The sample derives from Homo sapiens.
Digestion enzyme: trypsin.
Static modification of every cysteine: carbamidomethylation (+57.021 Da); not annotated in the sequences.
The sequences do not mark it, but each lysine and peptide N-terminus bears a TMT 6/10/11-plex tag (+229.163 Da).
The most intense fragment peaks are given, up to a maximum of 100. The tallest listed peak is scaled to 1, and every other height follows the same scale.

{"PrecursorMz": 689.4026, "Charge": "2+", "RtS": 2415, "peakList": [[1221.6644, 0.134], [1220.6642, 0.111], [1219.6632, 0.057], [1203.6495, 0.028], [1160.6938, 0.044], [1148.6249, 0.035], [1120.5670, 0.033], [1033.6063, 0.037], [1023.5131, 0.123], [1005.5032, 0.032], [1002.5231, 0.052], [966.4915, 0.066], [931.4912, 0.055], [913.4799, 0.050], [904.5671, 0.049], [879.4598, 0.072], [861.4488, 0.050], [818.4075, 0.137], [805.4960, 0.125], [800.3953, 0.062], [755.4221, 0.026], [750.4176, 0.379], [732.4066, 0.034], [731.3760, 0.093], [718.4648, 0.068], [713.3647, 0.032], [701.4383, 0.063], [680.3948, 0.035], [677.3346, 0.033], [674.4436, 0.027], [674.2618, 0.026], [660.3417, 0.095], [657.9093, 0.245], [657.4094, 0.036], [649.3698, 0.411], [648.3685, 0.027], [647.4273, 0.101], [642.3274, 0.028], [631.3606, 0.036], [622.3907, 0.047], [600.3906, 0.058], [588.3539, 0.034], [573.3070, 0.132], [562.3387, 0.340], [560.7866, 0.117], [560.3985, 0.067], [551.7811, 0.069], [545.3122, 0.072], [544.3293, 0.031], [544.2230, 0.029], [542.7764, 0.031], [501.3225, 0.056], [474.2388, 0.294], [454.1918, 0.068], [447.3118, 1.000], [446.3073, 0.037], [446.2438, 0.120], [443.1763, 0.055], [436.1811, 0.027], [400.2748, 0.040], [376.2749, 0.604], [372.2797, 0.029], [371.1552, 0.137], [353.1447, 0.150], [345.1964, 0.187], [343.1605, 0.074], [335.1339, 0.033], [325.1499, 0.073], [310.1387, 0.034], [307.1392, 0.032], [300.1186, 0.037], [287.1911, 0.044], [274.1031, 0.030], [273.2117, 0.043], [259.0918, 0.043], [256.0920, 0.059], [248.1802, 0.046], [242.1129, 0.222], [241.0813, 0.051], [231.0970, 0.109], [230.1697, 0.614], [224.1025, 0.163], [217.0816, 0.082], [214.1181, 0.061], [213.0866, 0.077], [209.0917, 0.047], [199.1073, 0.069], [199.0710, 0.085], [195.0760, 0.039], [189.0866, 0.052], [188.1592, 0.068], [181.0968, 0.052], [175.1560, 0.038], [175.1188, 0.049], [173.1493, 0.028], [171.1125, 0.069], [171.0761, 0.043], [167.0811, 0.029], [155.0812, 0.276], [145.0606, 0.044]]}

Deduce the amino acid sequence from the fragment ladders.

The precursor has m/z 689.4026 and charge 2+, which gives a neutral mass of 1376.791 Da.

Here is the y series, read from the C-terminus and starting from water plus a proton (19.018):
y1 376.2749: +357.2571 = K(+229.16)
y2 447.3118: +71.0369 = A
y3 560.3985: +113.0867 = L/I
y4 647.4273: +87.0288 = S
y5 718.4648: +71.0375 = A
y6 805.4960: +87.0312 = S
y7 904.5671: +99.0711 = V
y8 1033.6063: +129.0392 = E
From the end of the y ladder to the whole peptide (MH+): 344.19 = D with the terminal +229.16

b ions read from the N-terminal end; the starting point is a proton (1.007):
b1 345.1964: +344.1891 = D with the terminal +229.16
b2 474.2388: +129.0424 = E
b3 573.3070: +99.0682 = V
b4 660.3417: +87.0347 = S
b5 731.3760: +71.0343 = A
b6 818.4075: +87.0315 = S
b7 931.4912: +113.0837 = L/I
b8 1002.5231: +71.0319 = A
Spacing between the final b ion and MH+ minus water: 357.26 = K(+229.16)

The peptide that matches is DEVSASLAK, with a calculated mass of 1376.792 Da. The mass differences alone cannot distinguish L from I.

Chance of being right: 99%
Peak identities: intact tag 230.1697, b1 345.1964, y1 376.2749, a2 446.2438, y2 447.3118, b2 474.2388, a3 545.3122, y3 560.3985, b3 573.3070, b4-H2O 642.3274, y4 647.4273, b4 660.3417, precursor-H2O 2+ 680.3948, y5-NH3 701.4383, b5-H2O 713.3647, y5 718.4648, b5 731.3760, b6-H2O 800.3953, y6 805.4960, b6 818.4075, y7 904.5671, b7-H2O 913.4799, b7 931.4912, b8 1002.5231, y8 1033.6063